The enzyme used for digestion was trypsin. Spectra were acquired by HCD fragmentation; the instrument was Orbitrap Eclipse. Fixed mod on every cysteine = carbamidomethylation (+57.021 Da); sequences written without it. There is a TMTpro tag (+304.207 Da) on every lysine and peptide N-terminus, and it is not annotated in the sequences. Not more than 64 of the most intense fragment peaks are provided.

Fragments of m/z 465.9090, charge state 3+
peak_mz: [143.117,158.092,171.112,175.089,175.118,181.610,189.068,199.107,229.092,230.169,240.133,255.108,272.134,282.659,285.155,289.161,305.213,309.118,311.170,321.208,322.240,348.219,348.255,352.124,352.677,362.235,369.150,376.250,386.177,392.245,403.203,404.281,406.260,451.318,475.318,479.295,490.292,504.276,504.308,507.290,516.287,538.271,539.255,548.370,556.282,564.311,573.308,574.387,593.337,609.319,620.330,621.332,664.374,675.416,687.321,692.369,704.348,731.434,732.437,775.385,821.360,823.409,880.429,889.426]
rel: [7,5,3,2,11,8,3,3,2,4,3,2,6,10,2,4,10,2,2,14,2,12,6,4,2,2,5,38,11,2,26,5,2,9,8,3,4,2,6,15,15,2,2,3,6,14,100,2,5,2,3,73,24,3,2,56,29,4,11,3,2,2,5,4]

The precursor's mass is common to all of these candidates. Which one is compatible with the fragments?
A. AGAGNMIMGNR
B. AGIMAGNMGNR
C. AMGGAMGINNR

Candidate C: AMGGAMGINNR. Matched b and y ion counts: 4 for A, 3 for B and 16 for C.

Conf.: very high, 99%
What each peak is:
m/z 143.117: int(GI-CO)
m/z 158.092: y1-NH3
m/z 171.112: int(GI)
m/z 175.118: y1
m/z 189.068: int(MG)
m/z 229.092: int(NN)
m/z 272.134: y2-NH3
m/z 285.155: int(GIN)
m/z 289.161: y2
m/z 305.213: intact tag
m/z 348.255: a1
m/z 352.677: y6^2+
m/z 376.250: b1
m/z 386.177: y3-NH3
m/z 403.203: y3
m/z 479.295: a2
m/z 507.290: b2
m/z 516.287: y4
m/z 556.282: y5-NH3
m/z 564.311: b3
m/z 573.308: y5
m/z 593.337: a4
m/z 621.332: b4
m/z 664.374: a5
m/z 687.321: y6-NH3
m/z 692.369: b5
m/z 704.348: y6
m/z 775.385: y7
m/z 823.409: b6
m/z 880.429: b7
m/z 889.426: y9